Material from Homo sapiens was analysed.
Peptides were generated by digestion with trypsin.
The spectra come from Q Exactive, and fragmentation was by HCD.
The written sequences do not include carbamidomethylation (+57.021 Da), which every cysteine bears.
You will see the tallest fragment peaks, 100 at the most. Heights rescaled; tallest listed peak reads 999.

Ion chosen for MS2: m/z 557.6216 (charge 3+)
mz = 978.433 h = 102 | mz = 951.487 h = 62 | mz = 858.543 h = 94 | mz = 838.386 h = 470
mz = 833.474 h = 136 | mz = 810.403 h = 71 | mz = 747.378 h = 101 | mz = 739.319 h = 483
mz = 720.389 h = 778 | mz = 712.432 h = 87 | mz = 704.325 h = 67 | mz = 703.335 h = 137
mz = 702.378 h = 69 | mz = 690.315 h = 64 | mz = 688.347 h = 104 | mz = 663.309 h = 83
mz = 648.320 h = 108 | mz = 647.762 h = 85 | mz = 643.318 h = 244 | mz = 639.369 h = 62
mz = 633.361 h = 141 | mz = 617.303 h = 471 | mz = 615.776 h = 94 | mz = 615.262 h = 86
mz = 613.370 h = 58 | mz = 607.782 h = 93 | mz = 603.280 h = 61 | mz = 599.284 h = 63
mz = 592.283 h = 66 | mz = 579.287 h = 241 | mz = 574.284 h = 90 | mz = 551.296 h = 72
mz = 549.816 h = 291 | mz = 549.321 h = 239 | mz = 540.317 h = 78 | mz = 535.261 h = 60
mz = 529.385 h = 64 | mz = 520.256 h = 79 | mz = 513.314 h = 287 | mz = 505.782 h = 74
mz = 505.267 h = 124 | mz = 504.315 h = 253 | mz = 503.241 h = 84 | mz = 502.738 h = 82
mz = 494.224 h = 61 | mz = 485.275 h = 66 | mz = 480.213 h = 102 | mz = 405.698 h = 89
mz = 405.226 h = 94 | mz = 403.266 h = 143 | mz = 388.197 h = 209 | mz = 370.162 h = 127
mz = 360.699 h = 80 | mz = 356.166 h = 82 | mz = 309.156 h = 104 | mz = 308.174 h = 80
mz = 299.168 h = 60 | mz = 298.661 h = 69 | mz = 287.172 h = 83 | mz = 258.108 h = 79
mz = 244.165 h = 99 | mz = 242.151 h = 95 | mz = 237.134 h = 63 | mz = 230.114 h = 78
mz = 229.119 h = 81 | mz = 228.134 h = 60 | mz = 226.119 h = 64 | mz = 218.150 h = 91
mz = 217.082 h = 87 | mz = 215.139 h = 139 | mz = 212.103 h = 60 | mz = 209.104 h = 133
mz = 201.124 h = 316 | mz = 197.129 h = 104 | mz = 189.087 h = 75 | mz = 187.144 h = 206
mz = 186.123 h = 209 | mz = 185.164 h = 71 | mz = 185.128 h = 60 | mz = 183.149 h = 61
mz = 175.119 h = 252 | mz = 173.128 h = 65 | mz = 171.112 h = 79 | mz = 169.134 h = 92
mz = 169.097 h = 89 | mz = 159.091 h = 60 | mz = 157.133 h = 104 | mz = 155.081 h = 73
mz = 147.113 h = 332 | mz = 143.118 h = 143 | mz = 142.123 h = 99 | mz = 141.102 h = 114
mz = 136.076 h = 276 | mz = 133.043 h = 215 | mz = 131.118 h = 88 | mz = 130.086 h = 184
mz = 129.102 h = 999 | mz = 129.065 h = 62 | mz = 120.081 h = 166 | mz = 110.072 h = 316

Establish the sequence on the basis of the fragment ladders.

For precursor m/z 557.6216 and charge 3+: neutral mass 1669.843 Da.

y series, read from the C-terminus, beginning at water plus a proton (19.018):
y1 147.113: +128.095 = K
y2 218.150: +71.037 = A
y4 403.266: +185.116 = a gap that fits G + K (order open)
y5 504.315: +101.049 = T
y6 633.361: +129.046 = E
y7 720.389: +87.028 = S
y8 833.474: +113.085 = L/I
Final y -> MH+: 837.38 = an unresolved gap

b ions, from the N-terminus, starting at a proton (1.007):
b2 229.119: +228.112 = a gap that fits D + L/I, or E + V, or M + P (order open)
b4 480.213: +251.094 = a gap that fits H + N (order open)
b5 579.287: +99.074 = V
b6 739.319: +160.032 = C(+57.02)
b7 838.386: +99.067 = V
b8 951.487: +113.101 = L/I

What the steps support is {228.112}{251.094}VCVLSET{185.116}AK; they leave the rest open. Read L as L or I.

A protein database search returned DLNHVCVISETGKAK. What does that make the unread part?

The gap of 228.112 is DL, calculated 228.111.
The gap of 251.094 is NH, calculated 251.102.
The gap of 185.116 is GK, calculated 185.116.
Total: 1669.846 Da calculated, 1669.843 Da from the precursor.

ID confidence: high
Annotated peaks:
110.072  immonium H
129.102  y1-H2O
130.086  y1-NH3
133.043  immonium C(cam)
147.113  y1
201.124  a2
218.150  y2
229.119  b2
287.172  TGK internal
308.174  y6-H2O++
360.699  y7++
370.162  b6++
403.266  y4
480.213  b4
504.315  y5
551.296  a5
579.287  b5
633.361  y6
663.309  b12++
702.378  y7-H2O
720.389  y7
739.319  b6
833.474  y8
838.386  b7
951.487  b8